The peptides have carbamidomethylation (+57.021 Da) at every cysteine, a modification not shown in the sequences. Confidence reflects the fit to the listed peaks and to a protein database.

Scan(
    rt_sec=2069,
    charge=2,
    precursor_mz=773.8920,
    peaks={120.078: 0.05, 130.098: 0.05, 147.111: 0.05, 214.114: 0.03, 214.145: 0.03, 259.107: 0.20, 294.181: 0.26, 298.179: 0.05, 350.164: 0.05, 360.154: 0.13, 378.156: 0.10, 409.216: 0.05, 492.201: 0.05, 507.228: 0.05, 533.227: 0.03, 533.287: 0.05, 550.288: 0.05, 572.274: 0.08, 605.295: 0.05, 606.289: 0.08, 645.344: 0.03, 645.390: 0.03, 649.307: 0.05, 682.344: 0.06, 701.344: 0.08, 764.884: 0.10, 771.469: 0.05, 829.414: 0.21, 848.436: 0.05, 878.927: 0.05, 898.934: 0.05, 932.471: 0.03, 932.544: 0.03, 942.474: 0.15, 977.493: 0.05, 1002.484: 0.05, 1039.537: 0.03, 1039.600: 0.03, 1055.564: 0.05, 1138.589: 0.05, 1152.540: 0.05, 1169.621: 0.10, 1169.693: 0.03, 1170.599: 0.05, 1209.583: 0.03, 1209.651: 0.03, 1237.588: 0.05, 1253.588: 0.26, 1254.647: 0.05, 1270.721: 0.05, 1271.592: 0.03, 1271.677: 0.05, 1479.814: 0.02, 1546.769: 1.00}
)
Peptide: [Acetyl]-SFTNLLEKYDFK
Match confidence: 0.99
Alternatives: -
Precursor mass error: -1.3 ppm | Bond coverage: 8 of 11 | Neutral mass: 1545.769 Da
Assignments: 147.11 y1, 259.11 b2-H2O, 294.18 y2, 350.16 a3, 360.15 b3-H2O, 492.20 b4, 572.27 y4, 605.30 b5, 682.34 y5-H2O, 701.34 b6-NH3, 764.88 prec-H2O^2, 829.41 y6, 1055.56 y8, 1138.59 b9, 1169.62 y9, 1253.59 b10, 1546.77 prec

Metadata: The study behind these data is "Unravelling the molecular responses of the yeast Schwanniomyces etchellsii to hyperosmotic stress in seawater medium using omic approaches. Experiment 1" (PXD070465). Digestion protease: trypsin. The instrument used was TripleTOF 6600+.